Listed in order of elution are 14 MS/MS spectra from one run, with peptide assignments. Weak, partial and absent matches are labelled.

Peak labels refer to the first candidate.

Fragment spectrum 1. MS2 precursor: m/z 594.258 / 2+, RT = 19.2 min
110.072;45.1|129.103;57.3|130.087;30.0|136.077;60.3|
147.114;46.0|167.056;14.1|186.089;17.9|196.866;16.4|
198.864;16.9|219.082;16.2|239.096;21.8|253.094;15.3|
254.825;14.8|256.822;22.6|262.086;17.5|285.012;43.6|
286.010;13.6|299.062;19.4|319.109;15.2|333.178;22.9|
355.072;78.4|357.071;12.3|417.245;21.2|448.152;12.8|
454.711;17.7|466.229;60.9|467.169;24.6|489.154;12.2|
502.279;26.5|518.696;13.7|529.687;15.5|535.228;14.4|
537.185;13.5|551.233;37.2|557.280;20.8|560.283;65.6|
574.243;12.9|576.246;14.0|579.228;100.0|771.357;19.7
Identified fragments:
147.114,y1 +K
771.357,y7
454.711,y8^2+ +H
129.103,y1-18
130.087,y1-17
110.072,imm(H)
136.077,imm(Y)
Top candidate: YDHDASSTYK as its M+1 isotope
Estimated probability: 0.80

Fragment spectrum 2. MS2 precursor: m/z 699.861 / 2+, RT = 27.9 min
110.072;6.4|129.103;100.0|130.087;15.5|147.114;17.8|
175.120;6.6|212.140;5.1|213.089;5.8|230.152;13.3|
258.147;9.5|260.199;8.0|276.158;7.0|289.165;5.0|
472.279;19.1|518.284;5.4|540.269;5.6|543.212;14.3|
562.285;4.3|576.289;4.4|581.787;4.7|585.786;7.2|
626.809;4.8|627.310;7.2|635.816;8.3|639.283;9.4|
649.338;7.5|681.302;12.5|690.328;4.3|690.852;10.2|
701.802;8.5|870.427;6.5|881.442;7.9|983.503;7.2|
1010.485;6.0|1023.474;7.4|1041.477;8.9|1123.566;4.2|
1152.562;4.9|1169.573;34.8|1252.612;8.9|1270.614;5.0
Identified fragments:
147.114,y1 +K
276.158,y2 +E
518.284,y4 +EL
870.427,y7 +SKD[Cation:Na]
983.503,y8 +L
1169.573,y10 +GE
649.338,y11^2+ +K
230.152,b2 +TK
881.442,b8
1010.485,b9 +E
1123.566,b10 +L
562.285,b10^2+
1252.612,b11 +E
626.809,b11^2+
129.103,y1-18
130.087,y1-17
258.147,y2-18
576.289,y10-18^2+
212.140,b2-18
690.852,p-18^2+
627.310,b11^2+ isotope
Top candidate: TKGELSKDELEK + a sodium ion in place of a proton (+21.982 Da) (site open)
Estimated probability: 0.90

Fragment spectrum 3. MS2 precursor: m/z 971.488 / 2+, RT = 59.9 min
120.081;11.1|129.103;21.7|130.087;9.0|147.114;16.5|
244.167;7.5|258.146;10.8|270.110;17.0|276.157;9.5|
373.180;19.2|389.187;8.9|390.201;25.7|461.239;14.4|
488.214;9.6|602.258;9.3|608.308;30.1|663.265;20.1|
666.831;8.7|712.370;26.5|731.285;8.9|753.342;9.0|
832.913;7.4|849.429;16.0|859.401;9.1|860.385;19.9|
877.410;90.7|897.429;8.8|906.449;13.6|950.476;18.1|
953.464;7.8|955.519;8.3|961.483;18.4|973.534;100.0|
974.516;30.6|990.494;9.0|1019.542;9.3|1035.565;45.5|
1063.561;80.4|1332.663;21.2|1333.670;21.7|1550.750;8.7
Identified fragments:
147.114,y1 +K
276.157,y2 +E
390.201,y3 +N
461.239,y4 +A
608.308,y5 +F
877.410,y8 +PGD
990.494,y9 +I
712.370,b6
849.429,b7 +H
950.476,b8 +T
1063.561,b9 +I
1332.663,b12 +PGD
666.831,b12^2+
832.913,b15^2+ +FAN
897.429,b16^2+ +E
129.103,y1-18
130.087,y1-17
258.146,y2-18
859.401,y8-18
860.385,y8-17
1035.565,a9
961.483,p-18^2+
270.110,internal PGD
488.214,internal PGDFA
602.258,internal PGDFAN
120.081,imm(F)
1333.670,b12 isotope
Top candidate: SREPLEHTIPGDFANEK as its M+2 isotope
Estimated probability: 0.99
Chemical formula: C84H130N24O29
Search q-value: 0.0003

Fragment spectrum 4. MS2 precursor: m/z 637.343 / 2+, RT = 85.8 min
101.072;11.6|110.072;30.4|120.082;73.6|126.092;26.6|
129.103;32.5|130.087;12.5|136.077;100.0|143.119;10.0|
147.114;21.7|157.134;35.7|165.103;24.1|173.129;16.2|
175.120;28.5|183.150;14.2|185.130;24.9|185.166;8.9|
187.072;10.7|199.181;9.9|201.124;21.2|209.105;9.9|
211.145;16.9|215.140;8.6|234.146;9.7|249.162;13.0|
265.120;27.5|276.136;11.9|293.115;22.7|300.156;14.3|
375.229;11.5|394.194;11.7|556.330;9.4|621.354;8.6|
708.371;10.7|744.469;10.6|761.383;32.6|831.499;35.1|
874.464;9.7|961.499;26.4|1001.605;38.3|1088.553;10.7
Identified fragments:
147.114,y1 +K
375.229,y3 +LD
1088.553,y10
185.130,b2 +LA
300.156,b3 +D
129.103,y1-18
130.087,y1-17
157.134,a2
Top candidate: LADAADDLILDK as its M+1 isotope
Estimated probability: 0.65

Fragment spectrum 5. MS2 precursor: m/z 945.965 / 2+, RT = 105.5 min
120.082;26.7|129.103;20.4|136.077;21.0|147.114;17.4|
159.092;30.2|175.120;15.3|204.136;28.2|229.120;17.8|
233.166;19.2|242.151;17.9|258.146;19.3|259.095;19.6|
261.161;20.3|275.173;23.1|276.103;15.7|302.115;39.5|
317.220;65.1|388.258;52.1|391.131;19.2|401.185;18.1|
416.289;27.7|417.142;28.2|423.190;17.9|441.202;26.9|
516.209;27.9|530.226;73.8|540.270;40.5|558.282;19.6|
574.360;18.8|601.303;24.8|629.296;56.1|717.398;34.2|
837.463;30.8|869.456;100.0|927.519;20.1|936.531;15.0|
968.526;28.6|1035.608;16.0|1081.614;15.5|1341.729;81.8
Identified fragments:
175.120,y1 +R
869.456,y7
968.526,y8 +V
1081.614,y9 +L
1341.729,y11 +PY
417.142,b4-17
391.131,internal M[Oxidation]QD
136.077,imm(Y)
Top candidate: GTM[Oxidation]QDPYLVPTYIGYR as its M+1 isotope
Estimated probability: 0.85
Chemical formula: C86H128N20O26S
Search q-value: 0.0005

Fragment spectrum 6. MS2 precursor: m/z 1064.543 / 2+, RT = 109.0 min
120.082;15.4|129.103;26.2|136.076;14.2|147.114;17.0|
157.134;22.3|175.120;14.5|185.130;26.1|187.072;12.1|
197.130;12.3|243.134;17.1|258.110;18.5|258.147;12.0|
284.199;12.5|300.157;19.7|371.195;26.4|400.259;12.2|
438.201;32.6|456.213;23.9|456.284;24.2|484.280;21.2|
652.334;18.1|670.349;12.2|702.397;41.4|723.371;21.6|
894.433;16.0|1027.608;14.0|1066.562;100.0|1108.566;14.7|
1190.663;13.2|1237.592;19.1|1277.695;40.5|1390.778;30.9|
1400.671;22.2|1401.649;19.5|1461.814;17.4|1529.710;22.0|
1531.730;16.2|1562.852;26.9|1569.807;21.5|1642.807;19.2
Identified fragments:
147.114,y1 +K
894.433,y7
1108.566,y9 +TL
1237.592,y10 +E
1400.671,y11 +Y
1529.710,y12 +E
1642.807,y13 +L
185.130,b2 +LA
371.195,b4 +EG
484.280,b5 +L
1461.814,b13
129.103,y1-18
258.147,y2-18
157.134,a2
456.284,a5
258.110,internal AEG
284.199,internal GLL
300.157,internal EGL
136.076,imm(Y)
Top candidate: LAEGLLEYETLTKEEMEK as its M+2 isotope
Estimated probability: 0.99
Chemical formula: C93H152N20O34S
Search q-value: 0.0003

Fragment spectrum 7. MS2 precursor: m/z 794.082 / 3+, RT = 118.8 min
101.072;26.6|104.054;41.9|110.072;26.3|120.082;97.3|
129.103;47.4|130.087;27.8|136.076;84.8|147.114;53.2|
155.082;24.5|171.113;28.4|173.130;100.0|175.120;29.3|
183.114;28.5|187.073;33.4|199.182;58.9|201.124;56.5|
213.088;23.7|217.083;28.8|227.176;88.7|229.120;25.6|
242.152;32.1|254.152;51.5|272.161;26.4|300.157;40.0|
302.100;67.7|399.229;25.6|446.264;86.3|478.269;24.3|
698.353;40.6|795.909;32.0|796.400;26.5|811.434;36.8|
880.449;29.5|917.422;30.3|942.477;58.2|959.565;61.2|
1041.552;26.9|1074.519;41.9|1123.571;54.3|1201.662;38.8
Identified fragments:
147.114,y1 +K
446.264,y4 +PTT
959.565,y9
201.124,b2 +LS
698.353,b6
811.434,b7 +I
942.477,b8 +M
1041.552,b9 +V
129.103,y1-18
130.087,y1-17
183.114,b2-18
173.130,a2
155.082,internal PG
213.088,internal DP
217.083,internal DT
254.152,internal PGV
300.157,internal PTT
104.054,imm(M)
120.082,imm(F)
136.076,imm(Y)
Top candidate: LSRDPEIMVYDTPGVFLPTTK as its M+1 isotope
Estimated probability: 0.90
Chemical formula: C108H171N25O33S
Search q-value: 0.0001

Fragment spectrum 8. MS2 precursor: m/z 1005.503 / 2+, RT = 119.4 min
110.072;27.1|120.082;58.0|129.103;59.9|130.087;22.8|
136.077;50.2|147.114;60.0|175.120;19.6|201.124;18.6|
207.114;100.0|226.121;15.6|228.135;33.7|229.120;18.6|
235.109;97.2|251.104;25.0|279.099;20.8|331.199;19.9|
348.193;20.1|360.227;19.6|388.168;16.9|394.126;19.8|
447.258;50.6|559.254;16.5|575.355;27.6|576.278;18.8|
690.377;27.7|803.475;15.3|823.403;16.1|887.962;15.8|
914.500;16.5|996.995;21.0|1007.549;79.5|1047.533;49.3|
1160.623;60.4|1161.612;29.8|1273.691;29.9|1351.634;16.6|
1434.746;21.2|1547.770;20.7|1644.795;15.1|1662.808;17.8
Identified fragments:
147.114,y1 +K
360.227,y3 +NV
447.258,y4 +S
575.355,y5 +K
690.377,y6 +D
803.475,y7 +L
1047.533,y9 +DE
1160.623,y10 +L
1273.691,y11 +L
1547.770,y13 +NC[Carbamidomethyl]
887.962,y15^2+ +LN
235.109,b2 +SF
348.193,b3 +L
576.278,b5 +NN
129.103,y1-18
130.087,y1-17
914.500,y8-18
1644.795,y14-17
559.254,b5-17
207.114,a2
201.124,internal LD-28
228.135,internal LN
229.120,internal LD
388.168,internal NC[Carbamidomethyl]L
120.082,imm(F)
Top candidate: SFLNNC[Carbamidomethyl]LLDELDKSNVK as its M+1 isotope
Estimated probability: 0.85
Chemical formula: C86H141N23O30S
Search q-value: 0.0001

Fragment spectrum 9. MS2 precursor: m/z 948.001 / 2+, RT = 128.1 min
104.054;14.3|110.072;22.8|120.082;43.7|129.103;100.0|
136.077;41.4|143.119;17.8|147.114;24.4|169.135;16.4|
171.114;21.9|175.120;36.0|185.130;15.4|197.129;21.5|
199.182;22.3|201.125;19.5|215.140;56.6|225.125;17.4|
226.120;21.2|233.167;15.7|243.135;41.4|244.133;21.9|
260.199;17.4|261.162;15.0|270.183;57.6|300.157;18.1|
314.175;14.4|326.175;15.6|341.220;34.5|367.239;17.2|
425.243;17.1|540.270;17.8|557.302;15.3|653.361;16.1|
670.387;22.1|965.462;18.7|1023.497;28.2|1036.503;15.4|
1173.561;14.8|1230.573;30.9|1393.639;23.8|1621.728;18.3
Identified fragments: -
Top candidate: no confident match

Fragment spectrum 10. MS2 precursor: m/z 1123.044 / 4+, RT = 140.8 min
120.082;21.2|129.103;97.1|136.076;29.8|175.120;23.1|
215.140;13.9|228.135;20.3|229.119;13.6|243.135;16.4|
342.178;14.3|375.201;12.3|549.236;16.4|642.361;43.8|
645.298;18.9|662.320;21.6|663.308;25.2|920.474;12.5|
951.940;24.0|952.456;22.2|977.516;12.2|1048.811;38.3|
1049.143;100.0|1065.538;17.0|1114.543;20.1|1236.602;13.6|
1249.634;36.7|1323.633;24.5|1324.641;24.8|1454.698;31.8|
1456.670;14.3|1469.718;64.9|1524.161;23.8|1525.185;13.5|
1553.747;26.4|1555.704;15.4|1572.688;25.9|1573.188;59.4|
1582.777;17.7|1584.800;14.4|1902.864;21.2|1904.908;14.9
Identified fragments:
1524.161,y26^2+
1572.688,y27^2+ +P
1048.811,y27^3+
375.201,b3 +IFN
662.320,b6 +TGE
129.103,y1-18
1904.908,y33-17^2+
645.298,b6-17
1114.543,b10-17
120.082,imm(F)
1049.143,y27^3+ isotope
1573.188,y27^2+ isotope
Top candidate: IFNTGEINIEVLPPVSTSDWETHEDVTNAC[Carbamidomethyl]NNIRDDMIK as its M+2 isotope
Estimated probability: 0.45

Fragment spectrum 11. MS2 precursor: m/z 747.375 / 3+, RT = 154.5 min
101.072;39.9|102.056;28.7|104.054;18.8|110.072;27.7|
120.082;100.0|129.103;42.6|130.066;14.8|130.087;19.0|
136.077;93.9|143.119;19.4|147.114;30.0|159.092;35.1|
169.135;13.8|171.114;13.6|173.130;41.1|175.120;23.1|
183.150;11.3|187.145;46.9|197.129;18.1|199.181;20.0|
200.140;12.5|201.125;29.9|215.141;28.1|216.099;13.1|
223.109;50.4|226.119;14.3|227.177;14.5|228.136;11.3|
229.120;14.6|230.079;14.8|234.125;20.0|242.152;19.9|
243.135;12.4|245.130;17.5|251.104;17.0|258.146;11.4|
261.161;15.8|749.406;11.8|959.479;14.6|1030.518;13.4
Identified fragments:
147.114,y1 +K
959.479,y8
1030.518,y9 +A
251.104,b2 +SY
129.103,y1-18
130.087,y1-17
258.146,y2-17
223.109,a2
101.072,imm(Q)
102.056,imm(E)
120.082,imm(F)
136.077,imm(Y)
Top candidate: SYVDNLFEQLANENDVLQK as its M+1 isotope
Estimated probability: 0.60

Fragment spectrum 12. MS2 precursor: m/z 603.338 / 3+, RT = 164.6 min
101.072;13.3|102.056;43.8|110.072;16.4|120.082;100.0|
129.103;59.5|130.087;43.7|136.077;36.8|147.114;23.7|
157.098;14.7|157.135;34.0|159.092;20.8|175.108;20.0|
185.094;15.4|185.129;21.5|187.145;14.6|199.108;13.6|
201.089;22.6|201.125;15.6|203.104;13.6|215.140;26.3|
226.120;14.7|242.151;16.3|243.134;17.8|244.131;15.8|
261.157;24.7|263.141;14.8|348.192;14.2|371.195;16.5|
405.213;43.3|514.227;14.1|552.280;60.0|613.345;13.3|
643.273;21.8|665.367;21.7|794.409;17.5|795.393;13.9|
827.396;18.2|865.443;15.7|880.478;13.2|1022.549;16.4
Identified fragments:
147.114,y1 +K
880.478,y7
1022.549,y9 +AA
203.104,b2 +TT
129.103,y1-18
130.087,y1-17
185.094,b2-18
175.108,a2
226.120,internal AAT-18
242.151,internal VAA
244.131,internal AAT
371.195,internal LQE
101.072,imm(Q)
102.056,imm(E)
120.082,imm(F)
Top candidate: TTLQELVAATFDKLEK as its M+1 isotope
Estimated probability: 0.80

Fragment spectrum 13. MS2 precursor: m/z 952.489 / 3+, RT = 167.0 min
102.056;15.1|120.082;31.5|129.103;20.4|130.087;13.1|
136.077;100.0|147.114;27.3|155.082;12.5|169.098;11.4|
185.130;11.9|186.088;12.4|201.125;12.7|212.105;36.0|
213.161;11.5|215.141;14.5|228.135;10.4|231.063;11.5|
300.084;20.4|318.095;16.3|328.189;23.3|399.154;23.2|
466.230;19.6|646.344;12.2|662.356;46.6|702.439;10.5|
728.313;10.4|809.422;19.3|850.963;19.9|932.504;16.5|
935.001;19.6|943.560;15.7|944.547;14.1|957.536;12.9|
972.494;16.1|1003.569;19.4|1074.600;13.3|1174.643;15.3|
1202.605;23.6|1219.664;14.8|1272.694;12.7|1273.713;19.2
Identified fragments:
147.114,y1 +K
932.504,y9
1174.643,y11 +EL
213.161,b2 +IV
328.189,b3 +D
129.103,y1-18
130.087,y1-17
102.056,imm(E)
120.082,imm(F)
136.077,imm(Y)
Top candidate: IVDISYGGENGFNQAIELSAETLANVK as its M+3 isotope
Estimated probability: 0.45
Other contenders: IVDISYGGEN[Deamidated]GFNQAIELSAETLANVK as its M+2 isotope (0.10)

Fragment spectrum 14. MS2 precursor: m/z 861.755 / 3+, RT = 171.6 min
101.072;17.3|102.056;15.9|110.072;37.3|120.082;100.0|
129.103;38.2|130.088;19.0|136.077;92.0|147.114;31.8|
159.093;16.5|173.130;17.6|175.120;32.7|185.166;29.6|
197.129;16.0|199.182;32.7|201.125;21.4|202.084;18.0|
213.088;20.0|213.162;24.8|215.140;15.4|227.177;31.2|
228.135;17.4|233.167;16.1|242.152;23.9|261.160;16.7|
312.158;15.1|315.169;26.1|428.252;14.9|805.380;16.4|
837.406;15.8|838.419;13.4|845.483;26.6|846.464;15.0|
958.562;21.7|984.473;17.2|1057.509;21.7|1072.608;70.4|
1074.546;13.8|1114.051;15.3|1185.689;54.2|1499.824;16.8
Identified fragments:
147.114,y1 +K
805.380,y8
129.103,y1-18
130.088,y1-17
201.125,y2-17
101.072,imm(Q)
102.056,imm(E)
110.072,imm(H)
Top candidate: HVEENIGGVGGASGAGGIDVSQNNSGAK as its M+2 isotope
Estimated probability: 0.40

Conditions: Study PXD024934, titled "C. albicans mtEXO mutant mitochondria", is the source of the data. Derived from Candida albicans. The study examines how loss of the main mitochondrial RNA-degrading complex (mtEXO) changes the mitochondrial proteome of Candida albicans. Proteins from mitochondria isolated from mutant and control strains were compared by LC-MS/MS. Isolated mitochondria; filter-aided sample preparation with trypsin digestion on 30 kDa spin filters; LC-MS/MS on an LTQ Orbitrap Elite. Recorded for this sample: material: isolated mitochondria; extract: FASP trypsin digest. Digestion was done with trypsin. Tandem mass spectra were obtained on LTQ Orbitrap Elite by means of HCD fragmentation.